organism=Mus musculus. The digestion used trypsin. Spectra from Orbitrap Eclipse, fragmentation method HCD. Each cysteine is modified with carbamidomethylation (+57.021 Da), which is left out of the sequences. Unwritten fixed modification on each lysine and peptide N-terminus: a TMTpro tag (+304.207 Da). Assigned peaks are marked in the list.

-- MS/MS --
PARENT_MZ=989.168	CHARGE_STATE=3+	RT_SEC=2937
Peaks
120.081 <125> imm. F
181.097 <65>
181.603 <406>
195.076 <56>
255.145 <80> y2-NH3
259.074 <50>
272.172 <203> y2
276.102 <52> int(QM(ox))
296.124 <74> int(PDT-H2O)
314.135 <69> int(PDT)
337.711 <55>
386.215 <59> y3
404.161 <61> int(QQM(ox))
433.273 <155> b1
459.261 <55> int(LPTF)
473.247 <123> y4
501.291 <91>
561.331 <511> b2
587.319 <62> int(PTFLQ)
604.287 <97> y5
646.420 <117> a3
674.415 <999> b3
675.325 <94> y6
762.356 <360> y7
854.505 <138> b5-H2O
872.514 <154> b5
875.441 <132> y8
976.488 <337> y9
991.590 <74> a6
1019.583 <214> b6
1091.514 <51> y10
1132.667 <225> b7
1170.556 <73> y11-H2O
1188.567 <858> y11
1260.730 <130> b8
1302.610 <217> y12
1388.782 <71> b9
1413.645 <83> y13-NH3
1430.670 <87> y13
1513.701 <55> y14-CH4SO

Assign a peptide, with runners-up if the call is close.
* QQLPTFLQQM(ox)QNPDTLSAMSNPR	99%

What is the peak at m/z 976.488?
The ion at m/z 976.488 is y9, corresponding to the last 9 residues (TLSAMSNPR), charge 1+.

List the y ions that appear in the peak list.
y2, y3, y4, y5, y6, y7, y8, y9, y10, y11, y12 and y13.